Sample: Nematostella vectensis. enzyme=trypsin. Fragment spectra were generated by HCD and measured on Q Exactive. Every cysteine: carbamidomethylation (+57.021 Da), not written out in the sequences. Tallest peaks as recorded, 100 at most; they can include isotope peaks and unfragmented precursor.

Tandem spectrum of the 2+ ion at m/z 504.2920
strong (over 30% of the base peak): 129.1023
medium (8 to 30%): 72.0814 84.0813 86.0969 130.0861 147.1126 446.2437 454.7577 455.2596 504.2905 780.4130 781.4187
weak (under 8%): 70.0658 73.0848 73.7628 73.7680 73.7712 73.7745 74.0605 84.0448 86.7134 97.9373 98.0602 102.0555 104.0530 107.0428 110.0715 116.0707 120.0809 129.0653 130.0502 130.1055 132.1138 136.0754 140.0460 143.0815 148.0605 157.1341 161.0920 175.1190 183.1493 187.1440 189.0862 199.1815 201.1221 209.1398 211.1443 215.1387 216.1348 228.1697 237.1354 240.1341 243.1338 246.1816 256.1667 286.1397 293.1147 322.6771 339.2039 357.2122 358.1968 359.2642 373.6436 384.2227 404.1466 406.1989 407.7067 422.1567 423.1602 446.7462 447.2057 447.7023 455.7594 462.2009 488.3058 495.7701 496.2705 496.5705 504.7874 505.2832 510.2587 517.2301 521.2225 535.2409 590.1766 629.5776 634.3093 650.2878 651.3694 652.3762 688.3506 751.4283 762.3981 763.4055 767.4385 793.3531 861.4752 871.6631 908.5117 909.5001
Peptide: VKEYELVK, 99%
Theoretical neutral mass: 1006.5699 Da; Precursor error: -0.4 ppm; Intensity explained: 77%; Bond coverage: 7 of 7; From protein: Large ribosomal subunit protein uL5 (NEMVEDRAFT_v1g193684, A7SUJ1); Position in protein: 78-85; Organism: Nematostella vectensis; Observed mass: 1006.569 Da; Residues the ladder does not order: none
Interpreted peaks:
| m/z | ion |
|---|---|
| 147.1126 | y1 +K |
| 246.1816 | y2 +V |
| 359.2642 | y3 +L |
| 488.3058 | y4 +E |
| 651.3694 | y5 +Y |
| 780.4130 | y6 +E |
| 908.5117 | y7 +K |
| 454.7577 | y7^2+ |
| 228.1697 | b2 +VK |
| 357.2122 | b3 +E |
| 762.3981 | b6 +YEL |
| 861.4752 | b7 +V |
| 129.1023 | y1-H2O |
| 130.0861 | y1-NH3 |
| 446.2437 | y7-NH3^2+ |
| 211.1443 | b2-NH3 |
| 339.2039 | b3-H2O |
| 504.2905 | precursor^2+ |
| 215.1387 | int. EL-CO |
| 243.1338 | int. EL |
| 293.1147 | int. EY |
| 404.1466 | int. EYE-H2O |
| 406.1989 | int. YEL |
| 422.1567 | int. EYE |
| 535.2409 | int. EYEL |
| 72.0814 | V immonium |
| 84.0448 | E-H2O immonium |
| 84.0813 | K-NH3 immonium |
| 86.0969 | L/I immonium |
| 102.0555 | E immonium |
| 136.0754 | Y immonium |
| 73.0848 | V immonium iso1 |
| 130.1055 | y1-H2O iso1 |
| 423.1602 | int. EYE iso1 |
| 446.7462 | y7-NH3^2+ iso1 |
| 455.2596 | y7^2+ iso1 |
| 455.7594 | y7^2+ iso2 |
| 504.7874 | precursor^2+ iso1 |
| 652.3762 | y5 iso1 |
| 763.4055 | b6 iso1 |
| 781.4187 | y6 iso1 |